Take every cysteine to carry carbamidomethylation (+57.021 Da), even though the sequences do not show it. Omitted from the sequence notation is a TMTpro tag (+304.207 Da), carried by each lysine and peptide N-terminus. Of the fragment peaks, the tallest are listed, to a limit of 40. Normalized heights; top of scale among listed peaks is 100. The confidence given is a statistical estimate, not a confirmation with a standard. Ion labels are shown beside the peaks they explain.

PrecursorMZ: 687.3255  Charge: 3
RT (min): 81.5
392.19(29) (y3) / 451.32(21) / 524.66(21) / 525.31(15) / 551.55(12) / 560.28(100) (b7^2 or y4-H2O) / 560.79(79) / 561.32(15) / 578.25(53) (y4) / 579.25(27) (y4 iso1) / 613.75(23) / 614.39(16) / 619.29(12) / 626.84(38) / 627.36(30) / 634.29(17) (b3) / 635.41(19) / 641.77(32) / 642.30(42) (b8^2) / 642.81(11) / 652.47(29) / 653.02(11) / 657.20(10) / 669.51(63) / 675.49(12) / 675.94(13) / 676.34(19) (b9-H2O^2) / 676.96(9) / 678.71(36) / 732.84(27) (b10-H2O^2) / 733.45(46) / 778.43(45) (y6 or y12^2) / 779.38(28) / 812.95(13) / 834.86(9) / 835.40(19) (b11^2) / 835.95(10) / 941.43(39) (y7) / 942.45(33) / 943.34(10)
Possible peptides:
1. AEEWNNAYSLWCGR (90%)
Elemental formula: C85[13C]7H131N23[15N]2O27S | Calculated monoisotopic mass: 2058.9542 Da | Share of listed intensity explained: 38% | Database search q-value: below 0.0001 | Taxon: Streptomyces formicae | Measured neutral mass: 2058.955 Da

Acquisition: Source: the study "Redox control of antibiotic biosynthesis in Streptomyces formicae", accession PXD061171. Sample species: Streptomyces formicae. The sample: material: whole-cell biomass; medium: SFM agar; time: 5 days growth. Proteolytic enzyme: trypsin. Recorded with CID fragmentation (instrument: Orbitrap Eclipse). Fragments were measured at unit resolution, so match them within 0.5 m/z.